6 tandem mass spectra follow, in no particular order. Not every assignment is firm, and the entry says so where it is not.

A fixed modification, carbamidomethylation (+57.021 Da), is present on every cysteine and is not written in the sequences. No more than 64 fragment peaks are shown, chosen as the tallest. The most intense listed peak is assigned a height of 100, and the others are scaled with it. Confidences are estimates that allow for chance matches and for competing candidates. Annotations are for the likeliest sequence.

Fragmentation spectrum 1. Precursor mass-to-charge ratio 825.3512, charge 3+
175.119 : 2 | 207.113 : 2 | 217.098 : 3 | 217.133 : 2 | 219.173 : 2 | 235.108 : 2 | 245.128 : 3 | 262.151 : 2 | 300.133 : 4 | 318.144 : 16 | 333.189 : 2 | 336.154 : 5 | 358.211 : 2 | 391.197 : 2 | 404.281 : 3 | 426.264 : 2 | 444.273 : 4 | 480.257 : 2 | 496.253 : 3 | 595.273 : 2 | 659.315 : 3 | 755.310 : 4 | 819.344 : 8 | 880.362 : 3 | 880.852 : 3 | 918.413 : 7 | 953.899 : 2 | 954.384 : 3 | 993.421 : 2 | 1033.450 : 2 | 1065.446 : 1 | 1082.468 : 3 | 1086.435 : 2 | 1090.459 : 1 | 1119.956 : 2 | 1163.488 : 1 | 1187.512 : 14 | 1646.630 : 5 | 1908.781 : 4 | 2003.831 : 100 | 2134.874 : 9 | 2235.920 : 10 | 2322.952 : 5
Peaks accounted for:
- 175.119: y1
- 262.151: y2
- 333.189: y3
- 480.257: y4
- 755.310: y6
- 1082.468: y9
- 235.108: b2
- 336.154: b3
- 1065.446: y9-NH3
- 217.098: b2-H2O
- 318.144: b3-H2O
- 2235.920: b19-CH4SO
- 207.113: a2
- 819.344: parent-H2O 3+
Likeliest peptide: FSTMPFM[Oxidation]FCNINNVCN[Deamidated]FASR
Certainty: about even
Other candidates: FSTMP[Oxidation]FMFCNINNVCN[Deamidated]FASR (less likely); FSTM[Oxidation]PFMFCNINNVCN[Deamidated]FASR (less likely)
The site of the modification is ambiguous.

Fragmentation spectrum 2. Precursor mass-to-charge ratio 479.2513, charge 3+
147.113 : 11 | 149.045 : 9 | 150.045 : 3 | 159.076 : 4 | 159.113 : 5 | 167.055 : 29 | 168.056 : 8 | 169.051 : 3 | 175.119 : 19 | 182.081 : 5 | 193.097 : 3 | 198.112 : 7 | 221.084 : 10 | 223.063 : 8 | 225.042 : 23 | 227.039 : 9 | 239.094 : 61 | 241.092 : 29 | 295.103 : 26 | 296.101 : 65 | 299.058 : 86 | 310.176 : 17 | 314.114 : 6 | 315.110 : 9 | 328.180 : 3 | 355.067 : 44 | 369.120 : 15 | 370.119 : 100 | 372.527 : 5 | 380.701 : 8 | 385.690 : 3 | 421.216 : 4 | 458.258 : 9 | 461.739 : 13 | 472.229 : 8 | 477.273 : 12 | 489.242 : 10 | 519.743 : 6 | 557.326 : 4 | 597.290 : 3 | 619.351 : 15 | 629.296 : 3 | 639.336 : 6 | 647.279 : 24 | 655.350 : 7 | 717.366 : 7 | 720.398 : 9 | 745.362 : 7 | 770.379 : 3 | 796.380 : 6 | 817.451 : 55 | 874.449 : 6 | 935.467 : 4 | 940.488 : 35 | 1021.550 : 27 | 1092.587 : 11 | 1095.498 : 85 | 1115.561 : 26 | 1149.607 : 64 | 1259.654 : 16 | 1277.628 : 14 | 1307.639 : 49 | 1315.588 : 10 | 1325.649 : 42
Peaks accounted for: -
Likeliest peptide: unknown

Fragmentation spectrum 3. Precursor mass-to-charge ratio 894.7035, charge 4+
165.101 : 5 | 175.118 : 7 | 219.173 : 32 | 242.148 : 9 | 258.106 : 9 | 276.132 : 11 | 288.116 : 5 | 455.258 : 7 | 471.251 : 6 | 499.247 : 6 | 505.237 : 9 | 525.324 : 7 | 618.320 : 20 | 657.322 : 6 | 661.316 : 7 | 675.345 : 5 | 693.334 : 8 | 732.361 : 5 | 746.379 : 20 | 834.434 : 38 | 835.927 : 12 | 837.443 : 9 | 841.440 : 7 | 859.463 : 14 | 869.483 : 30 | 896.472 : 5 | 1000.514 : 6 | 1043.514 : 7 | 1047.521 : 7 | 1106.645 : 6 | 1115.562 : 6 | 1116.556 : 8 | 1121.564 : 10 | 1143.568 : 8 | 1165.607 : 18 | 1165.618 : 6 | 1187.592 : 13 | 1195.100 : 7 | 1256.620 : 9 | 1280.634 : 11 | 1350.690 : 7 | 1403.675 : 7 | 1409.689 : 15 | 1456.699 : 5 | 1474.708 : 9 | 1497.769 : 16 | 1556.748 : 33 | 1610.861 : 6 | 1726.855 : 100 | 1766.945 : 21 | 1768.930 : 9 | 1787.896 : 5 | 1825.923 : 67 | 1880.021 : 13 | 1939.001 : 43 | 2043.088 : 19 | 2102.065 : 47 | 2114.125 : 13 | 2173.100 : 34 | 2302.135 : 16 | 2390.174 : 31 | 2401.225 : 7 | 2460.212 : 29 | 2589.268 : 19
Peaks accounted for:
- 175.118: y1
- 1165.618: y10
- 1280.634: y11
- 1409.689: y12
- 1556.748: y13
- 1726.855: y15
- 1825.923: y16
- 1939.001: y17
- 2102.065: y18
- 2173.100: y19
- 2302.135: y20
- 1195.100: y21 2+
- 2460.212: y22
- 2589.268: y23
- 1143.568: y32 3+
- 276.132: b2
- 505.237: b5
- 618.320: b6
- 675.345: b7
- 746.379: b8
- 859.463: b9
- 1116.556: b11
- 1187.592: b12
- 1403.675: b14
- 1474.708: b15
- 657.322: b7-H2O
- 841.440: b9-H2O
- 1256.620: b13-H2O
- 1456.699: b15-H2O
- 242.148: int. LQ
- 258.106: int. QE
- 288.116: int. EAS
Likeliest peptide: FQSAAIGALQEASEAYLVGLFEDT[Dehydrated]NLCAIHAKR
Certainty: about even

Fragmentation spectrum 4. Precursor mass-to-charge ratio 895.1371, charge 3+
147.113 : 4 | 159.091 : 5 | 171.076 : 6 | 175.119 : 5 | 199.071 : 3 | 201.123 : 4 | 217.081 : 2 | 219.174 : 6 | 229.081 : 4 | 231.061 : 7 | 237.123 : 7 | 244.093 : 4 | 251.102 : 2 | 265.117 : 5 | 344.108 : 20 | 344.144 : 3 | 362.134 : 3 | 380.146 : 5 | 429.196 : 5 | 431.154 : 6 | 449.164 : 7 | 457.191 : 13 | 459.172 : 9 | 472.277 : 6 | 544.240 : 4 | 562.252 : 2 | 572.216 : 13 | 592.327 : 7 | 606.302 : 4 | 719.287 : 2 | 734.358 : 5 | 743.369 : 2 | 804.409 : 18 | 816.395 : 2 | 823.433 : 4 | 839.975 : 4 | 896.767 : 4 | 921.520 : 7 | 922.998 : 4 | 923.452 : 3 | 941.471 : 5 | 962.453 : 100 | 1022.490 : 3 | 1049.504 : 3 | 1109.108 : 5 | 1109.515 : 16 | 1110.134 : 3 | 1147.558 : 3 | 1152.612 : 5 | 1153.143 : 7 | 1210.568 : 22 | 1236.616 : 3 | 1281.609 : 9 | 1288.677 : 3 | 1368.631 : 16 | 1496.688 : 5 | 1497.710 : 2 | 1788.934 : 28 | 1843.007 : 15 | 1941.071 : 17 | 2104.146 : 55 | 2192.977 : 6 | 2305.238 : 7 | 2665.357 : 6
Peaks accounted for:
- 147.113: y1
- 592.327: y6
- 804.409: y8
- 941.471: y9
- 839.975: y15 2+
- 921.520: y16 2+
- 1941.071: y17
- 2104.146: y18
- 1109.108: y19 2+
- 1152.612: y20 2+
- 217.081: b2
- 380.146: b3
- 923.452: y9-H2O
- 199.071: b2-H2O
- 362.134: b3-H2O
- 449.164: b4-H2O
- 562.252: b5-H2O
Likeliest peptide: ESYSIYVYK[Acetyl]VLKQVHPDTGISSK
Certainty: about even
Other candidates: ESYSIYVYKVLK[Acetyl]QVHPDTGISSK (about even)
The site of the modification is ambiguous.

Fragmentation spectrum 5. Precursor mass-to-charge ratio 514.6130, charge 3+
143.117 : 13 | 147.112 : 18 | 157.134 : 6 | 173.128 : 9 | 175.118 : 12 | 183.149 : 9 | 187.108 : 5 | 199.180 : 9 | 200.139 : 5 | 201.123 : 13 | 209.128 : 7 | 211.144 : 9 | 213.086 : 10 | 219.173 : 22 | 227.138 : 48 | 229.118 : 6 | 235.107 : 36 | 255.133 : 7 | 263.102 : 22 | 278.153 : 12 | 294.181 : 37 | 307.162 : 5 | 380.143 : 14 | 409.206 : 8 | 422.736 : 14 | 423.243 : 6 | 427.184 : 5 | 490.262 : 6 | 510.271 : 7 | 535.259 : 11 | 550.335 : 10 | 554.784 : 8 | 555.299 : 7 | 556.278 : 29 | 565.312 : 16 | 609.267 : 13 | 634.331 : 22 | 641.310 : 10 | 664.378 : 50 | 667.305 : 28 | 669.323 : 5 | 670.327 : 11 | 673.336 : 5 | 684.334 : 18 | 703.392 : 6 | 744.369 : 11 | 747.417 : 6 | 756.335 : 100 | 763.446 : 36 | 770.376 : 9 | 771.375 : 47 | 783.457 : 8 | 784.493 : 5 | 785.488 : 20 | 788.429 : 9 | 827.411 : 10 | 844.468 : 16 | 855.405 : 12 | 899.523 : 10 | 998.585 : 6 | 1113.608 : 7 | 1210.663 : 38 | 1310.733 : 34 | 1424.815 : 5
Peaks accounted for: -
Likeliest peptide: none found

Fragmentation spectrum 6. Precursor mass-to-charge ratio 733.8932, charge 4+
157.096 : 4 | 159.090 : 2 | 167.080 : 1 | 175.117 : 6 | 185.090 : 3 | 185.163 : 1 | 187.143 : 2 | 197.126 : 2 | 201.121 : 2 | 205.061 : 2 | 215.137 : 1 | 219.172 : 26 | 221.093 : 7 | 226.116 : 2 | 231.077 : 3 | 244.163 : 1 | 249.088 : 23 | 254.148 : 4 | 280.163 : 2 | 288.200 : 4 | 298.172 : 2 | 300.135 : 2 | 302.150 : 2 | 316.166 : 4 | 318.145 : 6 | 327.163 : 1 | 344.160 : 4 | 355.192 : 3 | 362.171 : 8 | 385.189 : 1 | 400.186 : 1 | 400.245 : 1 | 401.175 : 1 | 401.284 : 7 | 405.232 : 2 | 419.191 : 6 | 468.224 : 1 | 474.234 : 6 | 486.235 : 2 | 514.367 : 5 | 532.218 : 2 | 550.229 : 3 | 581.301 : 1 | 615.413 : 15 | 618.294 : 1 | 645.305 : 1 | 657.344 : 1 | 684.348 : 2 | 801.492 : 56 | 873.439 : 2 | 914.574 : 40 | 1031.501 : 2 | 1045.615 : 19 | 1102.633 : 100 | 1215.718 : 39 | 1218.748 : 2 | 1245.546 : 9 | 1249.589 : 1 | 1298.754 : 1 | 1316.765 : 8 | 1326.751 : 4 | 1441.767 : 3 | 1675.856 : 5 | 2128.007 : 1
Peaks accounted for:
- 244.163: y2
- 618.294: y5
- 873.439: y8
- 1031.501: y10
- 1441.767: b14
- 1675.856: b16
- 355.192: y3-H2O
Likeliest peptide: K[Methyl]SGEKPLLGGSLMEYAILSAIAAMNEPK
Certainty: less likely
Other candidates: KSGEK[Methyl]PLLGGSLMEYAILSAIAAMNEPK (less likely)
The site of the modification is ambiguous.

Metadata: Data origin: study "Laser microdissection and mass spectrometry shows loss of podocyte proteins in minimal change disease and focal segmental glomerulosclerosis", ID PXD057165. Derived from Homo sapiens. The sample was digested using trypsin. Instrument of acquisition: Q Exactive.